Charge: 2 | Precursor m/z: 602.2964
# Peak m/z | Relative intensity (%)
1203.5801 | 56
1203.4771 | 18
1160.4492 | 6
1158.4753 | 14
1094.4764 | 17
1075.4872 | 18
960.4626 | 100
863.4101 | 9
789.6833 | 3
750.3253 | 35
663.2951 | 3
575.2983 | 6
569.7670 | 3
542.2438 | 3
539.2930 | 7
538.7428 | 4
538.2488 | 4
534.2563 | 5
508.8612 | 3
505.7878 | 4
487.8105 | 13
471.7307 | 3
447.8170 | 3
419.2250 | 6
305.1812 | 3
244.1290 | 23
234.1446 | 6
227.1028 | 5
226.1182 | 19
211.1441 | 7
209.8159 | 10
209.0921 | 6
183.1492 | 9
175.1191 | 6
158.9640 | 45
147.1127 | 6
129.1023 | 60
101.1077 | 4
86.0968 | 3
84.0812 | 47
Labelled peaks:
- 84.0812: Imm-K-NH3
- 86.0968: Imm-L/I
- 101.1077: a1
- 129.1023: y1-H2O
- 147.1127: y1
- 183.1492: int(PL-CO)
- 211.1441: int(PL)
- 226.1182: b2-H2O
- 227.1028: b2-NH3
- 234.1446: y2
- 244.1290: b2
- 305.1812: y3
- 419.2250: y4
- 471.7307: y9-H2O++
- 534.2563: y5
- 538.2488: y10++
- 542.2438: int(PLSED)
- 663.2951: y6
- 750.3253: y7
- 863.4101: y8
- 960.4626: y9
- 1075.4872: y10
- 1203.5801: p
Ranked matches:
  KDPLSEDNASK 99%
Monoisotopic mass: 1202.5779 Da
Bond coverage: 10 of 10
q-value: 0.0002
Organism: Nitrososphaera viennensis
Measured neutral mass: 1202.578 Da
Order not shown by the fragments: none

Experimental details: The sample is from Nitrososphaera viennensis EN76. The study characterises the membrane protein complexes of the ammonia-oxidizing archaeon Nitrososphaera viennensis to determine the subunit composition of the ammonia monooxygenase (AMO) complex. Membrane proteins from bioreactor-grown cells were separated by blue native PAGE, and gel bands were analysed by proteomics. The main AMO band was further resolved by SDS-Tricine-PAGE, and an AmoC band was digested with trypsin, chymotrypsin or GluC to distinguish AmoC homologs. Recorded for this sample: strain: EN76; material: membrane fraction; medium: freshwater medium with ammonium chloride and pyruvate; setting: continuous bioreactor culture; extract: n-dodecyl-beta-D-maltoside solubilised membrane proteins, gel bands. The peptides result from digestion with trypsin. MS used: Q Exactive HF. Note that fragments of known charge are reported as if singly charged.